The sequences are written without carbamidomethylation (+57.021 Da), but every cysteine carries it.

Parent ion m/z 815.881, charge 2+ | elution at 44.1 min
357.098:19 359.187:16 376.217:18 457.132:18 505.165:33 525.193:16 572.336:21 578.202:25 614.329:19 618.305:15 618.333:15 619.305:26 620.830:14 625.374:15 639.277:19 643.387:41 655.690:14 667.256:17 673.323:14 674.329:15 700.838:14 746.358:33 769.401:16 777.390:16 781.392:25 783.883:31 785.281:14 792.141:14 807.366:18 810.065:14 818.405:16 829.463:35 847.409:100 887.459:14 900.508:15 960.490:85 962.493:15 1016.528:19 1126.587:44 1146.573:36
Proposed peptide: M(ox)QDNPEAWAQGIVR [good]
Measured neutral mass: 1629.747 Da; Residues the ladder does not order: M1-D3, P5-E6, A9-R14
Explained peaks: 505.165: b4 | 620.830: y11 2+ | 643.387: y6 | 783.883: p-CH4SO 2+ | 785.281: b7-NH3 | 807.366: p-NH3 2+ | 829.463: y7 | 900.508: y8 | 1126.587: y10

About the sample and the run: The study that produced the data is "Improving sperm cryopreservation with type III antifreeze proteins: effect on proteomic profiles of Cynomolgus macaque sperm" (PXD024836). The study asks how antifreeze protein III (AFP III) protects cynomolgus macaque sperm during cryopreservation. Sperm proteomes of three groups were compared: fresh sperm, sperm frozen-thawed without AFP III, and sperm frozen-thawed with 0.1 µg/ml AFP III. Conditions of this sample: organism: Macaca fascicularis; material: sperm. Digestion: trypsin. Recorded on timsTOF Pro.